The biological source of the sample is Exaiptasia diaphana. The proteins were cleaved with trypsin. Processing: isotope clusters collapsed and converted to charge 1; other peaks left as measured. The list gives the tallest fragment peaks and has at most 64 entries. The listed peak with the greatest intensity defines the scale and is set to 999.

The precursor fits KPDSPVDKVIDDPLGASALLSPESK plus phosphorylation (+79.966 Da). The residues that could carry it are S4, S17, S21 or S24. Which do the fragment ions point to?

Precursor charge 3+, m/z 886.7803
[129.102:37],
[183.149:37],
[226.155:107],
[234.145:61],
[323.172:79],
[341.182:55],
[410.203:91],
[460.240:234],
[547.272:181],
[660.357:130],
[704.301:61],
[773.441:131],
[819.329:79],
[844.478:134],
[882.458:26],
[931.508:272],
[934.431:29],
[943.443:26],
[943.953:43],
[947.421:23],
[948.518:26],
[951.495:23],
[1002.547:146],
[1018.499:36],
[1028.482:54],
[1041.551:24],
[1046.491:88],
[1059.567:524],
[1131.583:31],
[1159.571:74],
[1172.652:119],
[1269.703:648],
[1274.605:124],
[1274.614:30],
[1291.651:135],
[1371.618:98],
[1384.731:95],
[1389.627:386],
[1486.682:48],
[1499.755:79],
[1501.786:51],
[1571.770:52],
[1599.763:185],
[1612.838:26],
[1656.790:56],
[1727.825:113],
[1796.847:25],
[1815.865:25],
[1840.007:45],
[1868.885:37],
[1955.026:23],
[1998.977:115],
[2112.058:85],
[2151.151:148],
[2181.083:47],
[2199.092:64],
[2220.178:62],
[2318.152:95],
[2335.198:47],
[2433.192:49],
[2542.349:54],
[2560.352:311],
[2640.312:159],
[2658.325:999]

The residue carrying it is S4: KPDS[Phospho]PVDKVIDDPLGASALLSPESK. Take y11 at 1059.567, y13 at 1269.703 and b12 at 1389.627: this evidence fits S4 and not S17. The site that agrees with y11 at 1059.567, y13 at 1269.703 and b12 at 1389.627 is S4 and not S21. Checked against y11 at 1059.567, y13 at 1269.703 and b12 at 1389.627: S4 fits, no fit for S24.

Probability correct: 99%
Fragment ions:
- 234.15: y2
- 460.24: y4
- 547.27: y5
- 660.36: y6
- 773.44: y7
- 844.48: y8
- 931.51: y9
- 1002.55: y10
- 1059.57: y11
- 1172.65: y12
- 1269.70: y13
- 1384.73: y14
- 1499.76: y15
- 1612.84: y16
- 1840.01: y18
- 1955.03: y19
- 2151.15: y21
- 2318.15: y22
- 2433.19: y23
- 226.16: b2
- 341.18: b3
- 704.30: b6
- 819.33: b7
- 947.42: b8
- 1046.49: b9
- 1159.57: b10
- 1274.61: b11
- 1389.63: b12
- 1486.68: b13
- 1599.76: b14
- 1656.79: b15
- 1727.83: b16
- 943.44: b18^2
- 1998.98: b19
- 2112.06: b20
- 2199.09: b21
- 129.10: y1-18
- 1041.55: y11-18
- 2220.18: y22-98
- 2335.20: y23-98
- 323.17: b3-18
- 410.20: b4-98
- 948.52: b9-98
- 1028.48: b9-18
- 1291.65: b12-98
- 1371.62: b12-18
- 1501.79: b14-98
- 1796.85: b17-18
- 2181.08: b21-18
- 1018.50: a9
- 1131.58: a10
- 1571.77: a14
- 2658.33: precursor
- 943.95: b18^2 iso1